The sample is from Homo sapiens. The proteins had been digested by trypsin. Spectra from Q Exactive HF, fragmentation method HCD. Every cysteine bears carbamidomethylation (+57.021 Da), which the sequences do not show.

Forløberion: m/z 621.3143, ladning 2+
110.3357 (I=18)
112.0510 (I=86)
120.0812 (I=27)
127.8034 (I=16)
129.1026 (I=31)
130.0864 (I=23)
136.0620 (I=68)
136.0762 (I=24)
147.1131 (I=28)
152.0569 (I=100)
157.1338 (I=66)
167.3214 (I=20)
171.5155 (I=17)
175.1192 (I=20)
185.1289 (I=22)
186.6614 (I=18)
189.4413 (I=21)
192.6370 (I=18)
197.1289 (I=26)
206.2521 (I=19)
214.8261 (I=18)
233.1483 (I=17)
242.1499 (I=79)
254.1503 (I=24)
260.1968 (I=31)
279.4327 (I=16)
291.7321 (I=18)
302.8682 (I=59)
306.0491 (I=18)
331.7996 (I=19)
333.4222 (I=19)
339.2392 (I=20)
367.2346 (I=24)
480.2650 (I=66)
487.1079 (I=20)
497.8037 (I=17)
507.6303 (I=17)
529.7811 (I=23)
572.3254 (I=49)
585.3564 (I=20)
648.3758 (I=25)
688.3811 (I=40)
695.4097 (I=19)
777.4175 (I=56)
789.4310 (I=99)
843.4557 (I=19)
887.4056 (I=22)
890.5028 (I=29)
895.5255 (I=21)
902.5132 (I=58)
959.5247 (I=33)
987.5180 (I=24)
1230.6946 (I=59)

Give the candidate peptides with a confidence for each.
ALS(ph)LEM(ox)IQLK
Estimated probability: 99%

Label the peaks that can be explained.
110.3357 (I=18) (unknown)
112.0510 (I=86) (unknown)
120.0812 (I=27) (unknown)
127.8034 (I=16) (unknown)
129.1026 (I=31) (y1-18)
130.0864 (I=23) (y1-17)
136.0620 (I=68) (unknown)
136.0762 (I=24) (unknown)
147.1131 (I=28) (y1)
152.0569 (I=100) (unknown)
157.1338 (I=66) (a2)
167.3214 (I=20) (unknown)
171.5155 (I=17) (unknown)
175.1192 (I=20) (unknown)
185.1289 (I=22) (b2)
186.6614 (I=18) (unknown)
189.4413 (I=21) (unknown)
192.6370 (I=18) (unknown)
197.1289 (I=26) (unknown)
206.2521 (I=19) (unknown)
214.8261 (I=18) (unknown)
233.1483 (I=17) (unknown)
242.1499 (I=79) (unknown)
254.1503 (I=24) (b3-98)
260.1968 (I=31) (y2)
279.4327 (I=16) (unknown)
291.7321 (I=18) (unknown)
302.8682 (I=59) (unknown)
306.0491 (I=18) (unknown)
331.7996 (I=19) (unknown)
333.4222 (I=19) (unknown)
339.2392 (I=20) (unknown)
367.2346 (I=24) (b4-98)
480.2650 (I=66) (y8-98^2)
487.1079 (I=20) (unknown)
497.8037 (I=17) (unknown)
507.6303 (I=17) (unknown)
529.7811 (I=23) (unknown)
572.3254 (I=49) (p-98^2)
585.3564 (I=20) (unknown)
648.3758 (I=25) (y5)
688.3811 (I=40) (unknown)
695.4097 (I=19) (unknown)
777.4175 (I=56) (y6)
789.4310 (I=99) (unknown)
843.4557 (I=19) (unknown)
887.4056 (I=22) (unknown)
890.5028 (I=29) (y7)
895.5255 (I=21) (unknown)
902.5132 (I=58) (unknown)
959.5247 (I=33) (y8-98)
987.5180 (I=24) (unknown)
1230.6946 (I=59) (unknown)

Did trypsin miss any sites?
It has none.

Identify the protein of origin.
cGMP-dependent protein kinase 2 (PRKG2, Q13237), residues 429 to 438.

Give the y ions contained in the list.
y1, y2, y5, y6 and y7.